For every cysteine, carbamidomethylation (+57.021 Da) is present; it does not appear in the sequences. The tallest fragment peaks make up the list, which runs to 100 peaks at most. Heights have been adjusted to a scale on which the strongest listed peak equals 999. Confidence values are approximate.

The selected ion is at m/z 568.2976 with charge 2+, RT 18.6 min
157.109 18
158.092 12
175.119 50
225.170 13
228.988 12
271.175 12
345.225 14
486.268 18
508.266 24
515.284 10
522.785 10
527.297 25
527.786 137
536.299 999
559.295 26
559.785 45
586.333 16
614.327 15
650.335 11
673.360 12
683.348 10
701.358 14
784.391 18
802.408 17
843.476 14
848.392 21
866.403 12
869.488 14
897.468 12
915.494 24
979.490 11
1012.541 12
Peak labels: y1 +R (175.119), y6 (650.335), y8 +SE (866.403), y9 +I (979.490), b4 (486.268), b6 +GA (614.327), b7 +S (701.358), b8 +M[Oxidation] (848.392), y1-H2O (157.109), y1-NH3 (158.092), y2-NH3 (271.175), y8-CH4SO (802.408), y9-CH4SO (915.494), b7-H2O (683.348), b8-CH4SO (784.391), a6 (586.333), a7 (673.360), precursor-CH4SO 2+ (536.299), precursor-H2O 2+ (559.295), precursor-NH3 2+ (559.785)
Sequences that fit:
* RISEGASM[Oxidation]IR (0.99)
Molecular formula: C45H82N16O16S | Calculated mass: 1134.5815 Da | Share of listed intensity explained: 82% | Cleavages seen: 7 of 9 | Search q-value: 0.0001

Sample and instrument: Conditions of this sample: organism: Metallosphaera javensis; material: whole cells; treatment: none (host monoculture). The peptides result from digestion with trypsin. Acquisition details: instrument Orbitrap Exploris 480, fragmentation HCD.